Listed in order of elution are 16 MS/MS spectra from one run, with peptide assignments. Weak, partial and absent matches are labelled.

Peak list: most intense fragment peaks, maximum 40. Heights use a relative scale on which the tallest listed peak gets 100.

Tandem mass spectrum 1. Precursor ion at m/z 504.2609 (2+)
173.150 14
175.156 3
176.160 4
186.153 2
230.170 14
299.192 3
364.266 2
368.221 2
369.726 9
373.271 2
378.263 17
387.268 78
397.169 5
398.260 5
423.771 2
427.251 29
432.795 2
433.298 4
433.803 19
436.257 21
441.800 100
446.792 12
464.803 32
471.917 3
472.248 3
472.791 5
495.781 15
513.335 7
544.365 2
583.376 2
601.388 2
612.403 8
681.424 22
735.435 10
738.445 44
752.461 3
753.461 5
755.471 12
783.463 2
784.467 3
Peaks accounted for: nothing assigned
Interpretation: unknown

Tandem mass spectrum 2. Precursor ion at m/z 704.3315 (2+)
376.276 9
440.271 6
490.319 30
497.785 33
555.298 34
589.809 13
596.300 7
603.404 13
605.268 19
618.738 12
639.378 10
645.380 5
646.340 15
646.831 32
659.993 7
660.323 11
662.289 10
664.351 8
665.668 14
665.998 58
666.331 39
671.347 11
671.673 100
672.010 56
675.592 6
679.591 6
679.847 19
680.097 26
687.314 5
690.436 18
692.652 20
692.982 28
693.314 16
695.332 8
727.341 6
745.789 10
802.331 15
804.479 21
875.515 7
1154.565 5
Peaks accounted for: nothing assigned
Interpretation: not identified

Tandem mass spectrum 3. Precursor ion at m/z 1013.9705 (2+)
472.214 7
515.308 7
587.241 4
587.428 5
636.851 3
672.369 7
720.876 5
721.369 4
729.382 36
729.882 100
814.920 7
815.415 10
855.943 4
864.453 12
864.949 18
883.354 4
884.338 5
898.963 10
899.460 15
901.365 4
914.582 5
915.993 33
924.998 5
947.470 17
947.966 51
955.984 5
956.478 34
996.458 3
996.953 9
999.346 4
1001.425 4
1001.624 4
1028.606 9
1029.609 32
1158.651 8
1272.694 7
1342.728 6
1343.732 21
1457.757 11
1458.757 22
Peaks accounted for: nothing assigned
Interpretation: unassigned

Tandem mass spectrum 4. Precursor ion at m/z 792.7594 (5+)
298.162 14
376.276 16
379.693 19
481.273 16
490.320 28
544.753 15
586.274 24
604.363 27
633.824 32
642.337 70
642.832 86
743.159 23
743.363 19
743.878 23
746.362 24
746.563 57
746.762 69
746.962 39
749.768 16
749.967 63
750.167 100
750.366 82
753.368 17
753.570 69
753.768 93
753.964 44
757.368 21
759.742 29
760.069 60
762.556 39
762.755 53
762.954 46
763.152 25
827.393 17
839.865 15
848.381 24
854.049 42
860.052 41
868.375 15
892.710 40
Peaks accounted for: nothing assigned
Interpretation: unknown

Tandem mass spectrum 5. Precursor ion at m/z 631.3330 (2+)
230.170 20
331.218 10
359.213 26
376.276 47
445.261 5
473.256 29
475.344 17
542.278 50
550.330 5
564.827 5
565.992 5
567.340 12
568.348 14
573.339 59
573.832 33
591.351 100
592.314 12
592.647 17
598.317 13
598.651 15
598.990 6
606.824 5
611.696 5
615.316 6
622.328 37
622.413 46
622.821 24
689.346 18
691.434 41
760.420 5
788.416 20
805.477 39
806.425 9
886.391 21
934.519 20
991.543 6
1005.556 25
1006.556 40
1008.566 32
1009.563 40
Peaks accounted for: 376.276 is y1 +K(tmt), 475.344 is y2 +V, 622.413 is y3 +F, 886.391 is b6, 542.278 is b4-H3PO4, 689.346 is b5-H3PO4, 788.416 is b6-H3PO4, 622.328 is precursor-H2O 2+, 622.821 is precursor-NH3 2+, 230.170 is cleaved tag
Interpretation: (ac)-M(ox)RIT(ph)FVK(tmt)
Match confidence: 0.55

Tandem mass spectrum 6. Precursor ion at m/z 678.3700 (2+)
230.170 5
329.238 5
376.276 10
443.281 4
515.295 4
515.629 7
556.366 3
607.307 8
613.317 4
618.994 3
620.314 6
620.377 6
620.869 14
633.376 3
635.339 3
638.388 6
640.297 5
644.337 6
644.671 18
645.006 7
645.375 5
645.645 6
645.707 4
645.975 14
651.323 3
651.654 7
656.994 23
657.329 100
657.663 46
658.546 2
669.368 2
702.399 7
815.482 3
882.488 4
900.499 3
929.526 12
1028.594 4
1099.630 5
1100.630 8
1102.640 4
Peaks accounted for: 376.276 is y1 +K(tmt), 633.376 is y3 +QE, 329.238 is b1 +(tmt)-V, 443.281 is b2 +N, 556.366 is b3 +I, 702.399 is y4-H3PO4, 815.482 is y5-H3PO4, 929.526 is y6-H3PO4, 882.488 is b6-H3PO4, 669.368 is precursor-H2O 2+, 230.170 is cleaved tag
Interpretation: (tmt)-VNIS(ph)QEK(tmt)
Match confidence: 0.75

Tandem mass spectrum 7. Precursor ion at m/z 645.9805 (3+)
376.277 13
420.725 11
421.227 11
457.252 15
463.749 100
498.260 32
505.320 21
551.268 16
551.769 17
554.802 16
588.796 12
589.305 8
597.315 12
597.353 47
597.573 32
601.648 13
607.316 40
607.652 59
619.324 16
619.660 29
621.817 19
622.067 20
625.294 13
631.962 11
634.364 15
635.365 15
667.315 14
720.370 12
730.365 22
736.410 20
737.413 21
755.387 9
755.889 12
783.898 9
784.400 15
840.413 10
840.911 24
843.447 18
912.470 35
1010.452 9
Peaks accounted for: nothing assigned
Interpretation: unidentified

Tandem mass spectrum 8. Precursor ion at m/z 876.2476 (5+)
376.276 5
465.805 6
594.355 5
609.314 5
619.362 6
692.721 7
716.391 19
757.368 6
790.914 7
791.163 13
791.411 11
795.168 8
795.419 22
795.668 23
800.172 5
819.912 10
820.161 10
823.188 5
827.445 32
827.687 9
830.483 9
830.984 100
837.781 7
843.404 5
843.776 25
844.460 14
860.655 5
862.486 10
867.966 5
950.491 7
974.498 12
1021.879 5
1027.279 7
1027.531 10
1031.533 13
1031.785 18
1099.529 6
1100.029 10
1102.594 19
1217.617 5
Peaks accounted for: nothing assigned
Interpretation: unknown

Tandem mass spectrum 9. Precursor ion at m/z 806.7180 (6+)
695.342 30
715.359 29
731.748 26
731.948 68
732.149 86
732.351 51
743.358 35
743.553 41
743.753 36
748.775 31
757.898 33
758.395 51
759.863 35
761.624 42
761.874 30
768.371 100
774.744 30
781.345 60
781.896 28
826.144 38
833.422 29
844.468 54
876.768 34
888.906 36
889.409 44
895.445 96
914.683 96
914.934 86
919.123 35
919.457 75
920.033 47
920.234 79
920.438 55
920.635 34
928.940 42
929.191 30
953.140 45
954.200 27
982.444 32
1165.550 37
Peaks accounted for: nothing assigned
Interpretation: unassigned

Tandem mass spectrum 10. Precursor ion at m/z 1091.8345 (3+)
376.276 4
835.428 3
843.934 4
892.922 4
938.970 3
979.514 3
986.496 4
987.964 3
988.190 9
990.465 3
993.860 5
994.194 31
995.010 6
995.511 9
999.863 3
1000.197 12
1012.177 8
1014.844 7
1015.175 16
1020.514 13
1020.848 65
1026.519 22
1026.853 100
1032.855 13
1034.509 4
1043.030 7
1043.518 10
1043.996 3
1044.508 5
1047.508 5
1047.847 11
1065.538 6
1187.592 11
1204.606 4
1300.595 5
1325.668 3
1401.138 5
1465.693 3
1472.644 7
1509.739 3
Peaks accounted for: nothing assigned
Interpretation: unknown

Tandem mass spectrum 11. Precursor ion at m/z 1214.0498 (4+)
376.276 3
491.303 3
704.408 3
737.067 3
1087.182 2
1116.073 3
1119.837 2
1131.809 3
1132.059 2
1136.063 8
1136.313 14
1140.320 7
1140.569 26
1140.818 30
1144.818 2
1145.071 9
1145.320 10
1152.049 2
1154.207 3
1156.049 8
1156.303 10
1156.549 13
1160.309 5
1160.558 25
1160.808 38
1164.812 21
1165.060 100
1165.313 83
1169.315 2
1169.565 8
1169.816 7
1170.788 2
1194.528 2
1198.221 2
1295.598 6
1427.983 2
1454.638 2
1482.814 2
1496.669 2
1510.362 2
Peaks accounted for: nothing assigned
Interpretation: unknown

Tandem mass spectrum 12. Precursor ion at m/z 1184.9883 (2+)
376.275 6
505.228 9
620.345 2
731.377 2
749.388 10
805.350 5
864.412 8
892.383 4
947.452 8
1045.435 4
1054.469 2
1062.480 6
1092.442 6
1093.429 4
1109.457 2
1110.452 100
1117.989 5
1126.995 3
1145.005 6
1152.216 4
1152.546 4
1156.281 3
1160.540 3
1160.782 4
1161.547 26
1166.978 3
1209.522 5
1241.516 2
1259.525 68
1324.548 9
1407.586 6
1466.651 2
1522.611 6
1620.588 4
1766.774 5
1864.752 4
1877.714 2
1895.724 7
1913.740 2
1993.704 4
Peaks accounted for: nothing assigned
Interpretation: unknown

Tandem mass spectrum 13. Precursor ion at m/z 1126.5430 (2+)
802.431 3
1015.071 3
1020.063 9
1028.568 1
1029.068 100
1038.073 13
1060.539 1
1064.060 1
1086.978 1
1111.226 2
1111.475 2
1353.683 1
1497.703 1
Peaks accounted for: nothing assigned
Interpretation: none found

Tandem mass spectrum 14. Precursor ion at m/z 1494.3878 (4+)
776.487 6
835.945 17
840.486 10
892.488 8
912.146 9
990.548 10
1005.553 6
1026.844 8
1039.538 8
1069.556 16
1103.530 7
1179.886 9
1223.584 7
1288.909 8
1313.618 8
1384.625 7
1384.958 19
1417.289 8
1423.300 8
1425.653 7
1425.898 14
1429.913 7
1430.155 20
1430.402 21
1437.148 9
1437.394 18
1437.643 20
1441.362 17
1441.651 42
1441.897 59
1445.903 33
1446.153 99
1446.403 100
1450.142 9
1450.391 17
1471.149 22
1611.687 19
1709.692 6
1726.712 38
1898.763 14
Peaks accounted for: nothing assigned
Interpretation: no reliable match

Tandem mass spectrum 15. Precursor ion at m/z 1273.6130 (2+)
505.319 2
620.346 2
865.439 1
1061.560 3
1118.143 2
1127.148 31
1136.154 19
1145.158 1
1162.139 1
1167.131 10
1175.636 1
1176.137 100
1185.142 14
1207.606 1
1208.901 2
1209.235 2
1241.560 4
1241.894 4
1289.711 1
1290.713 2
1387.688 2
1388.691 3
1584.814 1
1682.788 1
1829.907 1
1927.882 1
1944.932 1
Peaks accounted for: nothing assigned
Interpretation: none found

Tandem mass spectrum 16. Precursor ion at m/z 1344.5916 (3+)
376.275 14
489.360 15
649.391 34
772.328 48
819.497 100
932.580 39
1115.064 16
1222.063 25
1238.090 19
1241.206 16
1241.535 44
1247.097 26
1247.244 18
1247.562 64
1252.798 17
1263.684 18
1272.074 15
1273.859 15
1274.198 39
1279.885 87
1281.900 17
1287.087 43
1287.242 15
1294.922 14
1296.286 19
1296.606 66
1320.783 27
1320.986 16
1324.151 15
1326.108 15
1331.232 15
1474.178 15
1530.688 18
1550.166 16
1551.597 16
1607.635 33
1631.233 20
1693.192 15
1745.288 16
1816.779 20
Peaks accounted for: 376.275 is y1 +K(tmt), 489.360 is y2 +I, 649.391 is y3 +C(cam), 819.497 is y5 +GL, 932.580 is y6 +I, 1222.063 is y19 2+, 772.328 is b6
Interpretation: (ac)-MNEQNISNNNC(cam)DINDEGTS(ph)EINDENIIGLC(cam)IK(tmt)
Match confidence: 0.35
Next best: (ac)-MNEQNISNNNC(cam)DINDEGT(ph)SEINDENIIGLC(cam)IK(tmt) (confidence 0.15); (ac)-MNEQNIS(ph)NNNC(cam)DINDEGTSEINDENIIGLC(cam)IK(tmt) (confidence 0.05)

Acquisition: The sample analysed here came from Plasmodium falciparum 3D7. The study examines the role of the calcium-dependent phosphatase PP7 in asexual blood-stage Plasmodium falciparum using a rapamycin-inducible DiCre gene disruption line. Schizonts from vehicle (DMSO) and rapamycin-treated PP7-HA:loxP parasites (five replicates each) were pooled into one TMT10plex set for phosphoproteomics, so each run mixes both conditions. Sample conditions: strain: 3D7 DiCre PP7-HA:loxP; material: schizonts (saponin-lysed parasite pellet); medium: RPMI 1640 with Albumax II in human erythrocytes; extract: SMOAC phosphopeptide enrichment, basic reversed-phase fractionation; tmt channels: vehicle (DMSO) vs rapamycin-induced PP7 disruption, 5 each; fraction: fraction 4. Proteins were cut into peptides with trypsin. Fragmentation: CID; instrument: Orbitrap Eclipse.